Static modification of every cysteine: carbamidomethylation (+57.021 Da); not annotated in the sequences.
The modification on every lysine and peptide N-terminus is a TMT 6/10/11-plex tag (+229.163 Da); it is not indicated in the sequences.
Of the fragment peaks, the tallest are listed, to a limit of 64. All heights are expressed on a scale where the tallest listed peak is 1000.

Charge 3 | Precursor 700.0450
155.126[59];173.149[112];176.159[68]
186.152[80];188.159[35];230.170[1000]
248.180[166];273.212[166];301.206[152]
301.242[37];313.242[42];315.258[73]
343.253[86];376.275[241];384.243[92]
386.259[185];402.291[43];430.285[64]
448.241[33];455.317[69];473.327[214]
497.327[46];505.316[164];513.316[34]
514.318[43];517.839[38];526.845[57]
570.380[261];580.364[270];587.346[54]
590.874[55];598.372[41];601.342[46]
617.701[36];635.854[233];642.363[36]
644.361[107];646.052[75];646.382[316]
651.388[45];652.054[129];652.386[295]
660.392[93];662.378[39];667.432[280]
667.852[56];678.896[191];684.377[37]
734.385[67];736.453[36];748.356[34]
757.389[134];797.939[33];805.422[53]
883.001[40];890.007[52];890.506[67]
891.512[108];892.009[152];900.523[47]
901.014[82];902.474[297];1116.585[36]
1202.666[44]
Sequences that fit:
#1 AM(+15.99)LT(+79.97)PKPAGGDEK (confident)
Modified residues: oxidation on M2 and phosphorylation on T4 | Formula: C80[13C]12H156N18[15N]3O29PS | Calculated monoisotopic mass: 2097.1150 Da | Precursor mass error: -0.9 ppm | Matched intensity: 35% | Source protein: Proliferation marker protein Ki-67 (MKI67, P46013) | Residues: 1173-1185
Identified fragments: tag ion 230.170, a1 273.212, b1 301.206, y1 376.275, b2-CH4SO 384.243, b2 448.241, b3-CH4SO 497.327, y2 505.316, b4-H3PO4 644.361, y9²⁺ 678.896, y5 734.385, y6 805.422, y7 902.474

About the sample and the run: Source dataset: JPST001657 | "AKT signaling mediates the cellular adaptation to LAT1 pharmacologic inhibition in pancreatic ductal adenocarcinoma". Organism(s): Homo sapiens. Enzymatic digestion was performed using trypsin. The experiment used Q Exactive as its mass spectrometer.